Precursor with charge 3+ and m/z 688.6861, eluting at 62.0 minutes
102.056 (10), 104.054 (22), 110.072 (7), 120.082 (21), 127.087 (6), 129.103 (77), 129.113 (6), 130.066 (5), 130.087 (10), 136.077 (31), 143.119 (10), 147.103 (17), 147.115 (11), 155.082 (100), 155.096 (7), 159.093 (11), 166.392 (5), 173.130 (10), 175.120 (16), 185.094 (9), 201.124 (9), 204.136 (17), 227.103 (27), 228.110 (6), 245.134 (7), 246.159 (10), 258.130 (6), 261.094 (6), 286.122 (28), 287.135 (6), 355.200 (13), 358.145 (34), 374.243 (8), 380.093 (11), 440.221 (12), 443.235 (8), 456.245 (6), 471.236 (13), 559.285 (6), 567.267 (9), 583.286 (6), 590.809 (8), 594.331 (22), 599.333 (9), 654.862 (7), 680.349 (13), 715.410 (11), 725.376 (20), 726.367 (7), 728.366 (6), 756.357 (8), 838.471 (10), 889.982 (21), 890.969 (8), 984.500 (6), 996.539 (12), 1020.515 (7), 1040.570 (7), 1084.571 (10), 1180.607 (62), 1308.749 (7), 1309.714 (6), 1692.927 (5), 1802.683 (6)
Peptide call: PGMPEMLKPSSALMGYGLGK - highly likely, 90%
Modifications: none
Elemental formula: C91H150N22O26S3
Calculated mass: 2063.0254 Da
Explained intensity: 59%
Bonds covered: 11 of 19
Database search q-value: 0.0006
Residues the ladder does not order: P1-G2, P4-L7, P9-S10, S11-A12, G15-Y16, G17-L18
Fragment ions: Imm-E 102.056, Imm-M 104.054, a2 127.087, y1-H2O 129.103, y1-NH3 130.087, Imm-Y 136.077, y1 147.115, b2 155.082, y2 204.136, a3 258.130, b3 286.122, int MPE 358.145, y4 374.243, y12 2+ 590.809, y6 594.331, int PEMLK 599.333, y13 2+ 654.862, y7 725.376, b7 756.357, y8 838.471, y17 2+ 889.982, y10 996.539, y12 1180.607

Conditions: Source species: Saccharomyces cerevisiae. Conditions of this sample: material: mitochondria; genotype: wild type; method: Orbitrap Exploris 480, DDA positive mode. Proteolytic enzyme: trypsin. Fragmentation mode: HCD.